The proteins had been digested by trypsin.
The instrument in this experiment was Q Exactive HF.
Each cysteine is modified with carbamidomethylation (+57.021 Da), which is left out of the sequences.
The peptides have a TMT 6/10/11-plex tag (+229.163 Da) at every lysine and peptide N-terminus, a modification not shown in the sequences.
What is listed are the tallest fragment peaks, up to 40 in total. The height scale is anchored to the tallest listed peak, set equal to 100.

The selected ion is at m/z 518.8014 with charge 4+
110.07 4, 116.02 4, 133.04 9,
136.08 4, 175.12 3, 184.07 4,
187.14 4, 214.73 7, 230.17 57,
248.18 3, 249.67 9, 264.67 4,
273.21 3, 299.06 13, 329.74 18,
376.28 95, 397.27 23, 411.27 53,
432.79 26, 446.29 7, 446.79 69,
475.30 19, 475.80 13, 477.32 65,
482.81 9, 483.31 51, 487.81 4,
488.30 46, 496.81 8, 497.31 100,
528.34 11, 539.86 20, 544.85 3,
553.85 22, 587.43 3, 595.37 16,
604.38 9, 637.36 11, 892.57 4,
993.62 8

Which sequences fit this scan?
KAYATITNNCTK
Reliability: very strong
Alternatives: none close

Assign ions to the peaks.
497.31 → b(5)²⁺
376.28 → y(1)
446.79 → b(4)²⁺
477.32 → y(2)
230.17 → cleaved tag
411.27 → b(3)²⁺
488.30 → b(5)-H2O²⁺
553.85 → b(6)²⁺
329.74 → b(2)²⁺
595.37 → b(7)-H2O²⁺
637.36 → y(3)
604.38 → b(7)²⁺
133.04 → imm C(cam)
993.62 → b(5)
136.08 → imm Y
892.57 → b(4)
544.85 → b(6)-H2O²⁺
587.43 → b(1)

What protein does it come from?
Titin (Ttn, A2ASS6), residues 27032 to 27043.

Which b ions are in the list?
b1, b2, b3, b4, b5, b6 and b7.

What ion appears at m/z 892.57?
Peak m/z 892.57 -> b(4): the first 4 residues (KAYA), charge 1+.